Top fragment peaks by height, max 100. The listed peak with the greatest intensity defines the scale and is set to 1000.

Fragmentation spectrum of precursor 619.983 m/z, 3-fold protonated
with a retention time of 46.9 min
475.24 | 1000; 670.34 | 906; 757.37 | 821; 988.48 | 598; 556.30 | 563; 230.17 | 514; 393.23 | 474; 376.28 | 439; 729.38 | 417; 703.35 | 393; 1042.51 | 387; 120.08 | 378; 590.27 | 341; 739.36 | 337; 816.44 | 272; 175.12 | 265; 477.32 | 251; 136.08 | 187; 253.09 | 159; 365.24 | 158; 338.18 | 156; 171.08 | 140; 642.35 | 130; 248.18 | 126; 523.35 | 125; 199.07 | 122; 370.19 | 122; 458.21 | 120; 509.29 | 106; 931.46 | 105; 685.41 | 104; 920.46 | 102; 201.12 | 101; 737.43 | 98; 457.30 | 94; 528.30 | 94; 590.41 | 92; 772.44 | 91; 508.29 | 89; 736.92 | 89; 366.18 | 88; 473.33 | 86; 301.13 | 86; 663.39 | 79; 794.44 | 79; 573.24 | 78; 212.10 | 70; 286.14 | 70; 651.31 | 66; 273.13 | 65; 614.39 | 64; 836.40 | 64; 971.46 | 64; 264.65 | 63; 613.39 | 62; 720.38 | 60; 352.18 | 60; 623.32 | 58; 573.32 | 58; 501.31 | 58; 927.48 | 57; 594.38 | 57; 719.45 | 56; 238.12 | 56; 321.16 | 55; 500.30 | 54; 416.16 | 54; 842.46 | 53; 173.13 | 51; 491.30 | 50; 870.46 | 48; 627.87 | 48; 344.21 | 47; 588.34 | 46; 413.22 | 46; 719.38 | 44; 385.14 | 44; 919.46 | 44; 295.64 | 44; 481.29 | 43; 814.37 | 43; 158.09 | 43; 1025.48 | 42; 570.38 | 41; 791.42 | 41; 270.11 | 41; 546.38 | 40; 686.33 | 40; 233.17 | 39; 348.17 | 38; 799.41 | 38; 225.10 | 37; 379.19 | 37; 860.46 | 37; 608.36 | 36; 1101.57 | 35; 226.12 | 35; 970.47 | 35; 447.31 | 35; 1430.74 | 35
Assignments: 175.12: y1; 338.18: y2; 475.24: y3; 238.12: y3++; 590.27: y4; 295.64: y4++; 703.35: y5; 352.18: y5++; 816.44: y6; 931.46: y7; 988.48: y8; 1101.57: y9; 393.23: b1; 556.30: b2; 670.34: b3; 757.37: b4; 870.46: b5; 927.48: b6; 1042.51: b7; 158.09: y1-NH3; 321.16: y2-NH3; 458.21: y3-NH3; 573.24: y4-NH3; 686.33: y5-NH3; 799.41: y6-NH3; 970.47: y8-H2O; 971.46: y8-NH3; 739.36: b4-H2O; 1025.48: b7-NH3; 365.24: a1; 528.30: a2; 642.35: a3; 729.38: a4; 842.46: a5; 173.13: internal-SI-CO; 201.12: internal-SI; 225.10: internal-DH-CO; 253.09: internal-DH; 273.13: internal-HY-CO; 286.14: internal-IGD; 301.13: internal-HY; 366.18: internal-IDH; 416.16: internal-DHY; 136.08: imm Y; 230.17: cleaved tag
Top hit: (+229.16)-YYNSIGDIIDHYR
Probability correct: 99%
Mods: a TMT 6/10/11-plex tag on the N-terminus; Protein: Ras GTPase-activating protein 1 (Rasa1, P50904); Position in protein: 406-418; Protein's organism: Rattus norvegicus; Measured neutral mass: 1856.927 Da

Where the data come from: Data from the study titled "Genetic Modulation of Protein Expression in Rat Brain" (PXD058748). Sample from Rattus norvegicus. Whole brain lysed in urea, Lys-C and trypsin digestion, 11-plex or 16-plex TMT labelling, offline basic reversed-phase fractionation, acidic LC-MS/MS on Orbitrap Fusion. The protease used was trypsin. MS instrument: Orbitrap Fusion | fragmentation: HCD.